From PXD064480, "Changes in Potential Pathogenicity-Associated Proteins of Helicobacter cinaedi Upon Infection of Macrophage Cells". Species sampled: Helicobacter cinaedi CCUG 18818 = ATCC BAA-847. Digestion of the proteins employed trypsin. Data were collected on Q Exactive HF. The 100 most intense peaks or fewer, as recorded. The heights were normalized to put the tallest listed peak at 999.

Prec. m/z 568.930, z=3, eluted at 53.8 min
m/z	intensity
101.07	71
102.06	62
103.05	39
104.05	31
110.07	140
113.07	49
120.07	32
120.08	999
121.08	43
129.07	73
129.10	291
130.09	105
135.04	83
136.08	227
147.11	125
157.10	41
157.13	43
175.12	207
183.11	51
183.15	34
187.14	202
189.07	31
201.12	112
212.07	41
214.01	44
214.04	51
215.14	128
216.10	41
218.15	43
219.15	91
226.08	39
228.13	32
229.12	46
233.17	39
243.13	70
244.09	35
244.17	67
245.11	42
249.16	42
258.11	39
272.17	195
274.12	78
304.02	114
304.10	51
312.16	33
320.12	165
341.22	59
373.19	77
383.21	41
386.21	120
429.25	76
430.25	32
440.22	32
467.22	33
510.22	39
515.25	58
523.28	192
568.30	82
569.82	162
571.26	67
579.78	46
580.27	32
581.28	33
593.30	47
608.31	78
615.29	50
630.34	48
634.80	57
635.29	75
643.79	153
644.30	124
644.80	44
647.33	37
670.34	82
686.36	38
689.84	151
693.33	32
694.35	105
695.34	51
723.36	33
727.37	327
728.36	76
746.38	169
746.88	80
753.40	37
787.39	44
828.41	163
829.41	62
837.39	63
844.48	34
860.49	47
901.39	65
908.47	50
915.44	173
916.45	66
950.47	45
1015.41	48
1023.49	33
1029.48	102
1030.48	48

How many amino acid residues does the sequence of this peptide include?
Residues: 16.

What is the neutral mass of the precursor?
1703.768 Da = 3 × (m/z − 1.00728).

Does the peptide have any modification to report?
The answer is no.

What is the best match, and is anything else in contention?
* GDFVGAENSTGFHNPR | 0.99

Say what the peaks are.
* 120.08 = imm F
* 727.37 = y6
* 129.10 = internal VG-CO
* 175.12 = y1
* 272.17 = y2
* 523.28 = y4
* 915.44 = y8
* 320.12 = b3
* 828.41 = y7
* 643.79 = y12++
* 110.07 = imm H
* 644.30 = y12++ M+1
* 386.21 = y3
* 1029.48 = y9
* 670.34 = y5
* 728.36 = y6 M+1
* 635.29 = y12-NH3++
* 129.07 = internal GA
* 101.07 = internal GA-CO
* 571.26 = y10-NH3++
* 916.45 = y8 M+1
* 829.41 = y7 M+1
* 102.06 = imm E
* 515.25 = y9++
* 634.80 = y12-H2O++
* 615.29 = y11++
* 1030.48 = y9 M+1
* 579.78 = y10++
* 644.80 = y12++ M+2
* 121.08 = imm F M+1
* 157.10 = internal VG
* 216.10 = internal EN-CO
* 258.11 = internal GAE
* 226.08 = internal EN-H2O
* 244.09 = internal EN
* 693.33 = y13++
* 228.13 = internal VGA

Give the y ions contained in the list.
y1, y2, y3, y4, y5, y6, y7, y8, y9, y10, y11, y12 and y13.

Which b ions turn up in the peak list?
b3.